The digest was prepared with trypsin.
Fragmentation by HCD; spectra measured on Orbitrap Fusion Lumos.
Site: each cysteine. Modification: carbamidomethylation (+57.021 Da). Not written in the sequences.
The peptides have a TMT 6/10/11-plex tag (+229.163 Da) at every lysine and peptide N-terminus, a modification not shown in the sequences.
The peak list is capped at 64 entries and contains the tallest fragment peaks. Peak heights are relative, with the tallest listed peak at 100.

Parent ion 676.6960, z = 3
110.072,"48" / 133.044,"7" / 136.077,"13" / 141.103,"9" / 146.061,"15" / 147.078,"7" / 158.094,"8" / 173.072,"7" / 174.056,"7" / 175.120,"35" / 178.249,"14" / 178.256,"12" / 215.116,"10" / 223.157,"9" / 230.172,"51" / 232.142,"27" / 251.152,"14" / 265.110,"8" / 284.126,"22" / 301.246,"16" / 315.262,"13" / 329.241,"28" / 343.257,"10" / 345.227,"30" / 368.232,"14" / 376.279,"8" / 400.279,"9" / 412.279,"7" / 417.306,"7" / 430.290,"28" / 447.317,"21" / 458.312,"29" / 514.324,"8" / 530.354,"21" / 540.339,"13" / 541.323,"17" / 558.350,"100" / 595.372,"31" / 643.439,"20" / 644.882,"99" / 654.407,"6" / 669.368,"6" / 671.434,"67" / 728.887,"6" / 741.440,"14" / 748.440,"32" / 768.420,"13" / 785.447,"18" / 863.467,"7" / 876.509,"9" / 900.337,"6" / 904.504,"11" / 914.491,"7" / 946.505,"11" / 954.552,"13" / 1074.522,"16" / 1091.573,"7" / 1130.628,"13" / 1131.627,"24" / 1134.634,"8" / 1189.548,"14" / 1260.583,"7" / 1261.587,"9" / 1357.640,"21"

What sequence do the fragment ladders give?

The precursor sits at m/z 676.6960 with charge 3+, so the neutral mass is 2027.066 Da.

y series read C-terminus first; origin at water plus a proton (19.018):
y1 175.120: +156.102 = R
y2 232.142: +57.022 = G
y3 345.227: +113.085 = L/I
y4 458.312: +113.085 = L/I
y5 595.372: +137.060 = H
y6 785.447: +190.075 = W(+3.99)
y7 914.491: +129.044 = E
y8 1074.522: +160.031 = C(+57.02)
y9 1189.548: +115.026 = D
y10 1260.583: +71.035 = A
y11 1357.640: +97.057 = P
From the final y ion to the full peptide (MH+): 670.43 = residues not identified by this step

Start at 1.007 (a proton) and follow the b series from the N-terminus:
b1 329.241: +328.234 = V with the terminal +229.16
b2 430.290: +101.049 = T
b3 558.350: +128.060 = Q
b4 671.434: +113.084 = L/I
b? 954.552: +283.118 = a gap consistent with P + W

Peptide matched to the spectrum: VTQLPADCEW[Trp->Kynurenin]HLIGR, computed mass 2027.046 Da. The mass differences alone cannot distinguish L from I.

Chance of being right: 90%
Peak identities: 558.350 -> b_3+, 671.434 -> b_4+, 230.172 -> cleaved tag, 110.072 -> Imm-H, 175.120 -> y_1+, 595.372 -> y_5+, 345.227 -> y_3+, 458.312 -> y_4+, 430.290 -> b_2+, 329.241 -> b_1+, 232.142 -> y_2+, 284.126 -> internal-PAD, 1357.640 -> y_11+, 530.354 -> a_3+, 643.439 -> a_4+, 785.447 -> y_6+, 541.323 -> b_3-NH3+, 301.246 -> a_1+, 1074.522 -> y_8+, 251.152 -> internal-HL, 1189.548 -> y_9+, 954.552 -> b_7+, 768.420 -> y_6-NH3+, 540.339 -> b_3-H2O+, 215.116 -> y_2-NH3+, 223.157 -> internal-HL-CO, 1261.587 -> y_10+ isotope, 158.094 -> y_1-NH3+, 1260.583 -> y_10+, 412.279 -> b_2-H2O+, 914.491 -> y_7+, 133.044 -> Imm-C(cam), 654.407 -> b_4-NH3+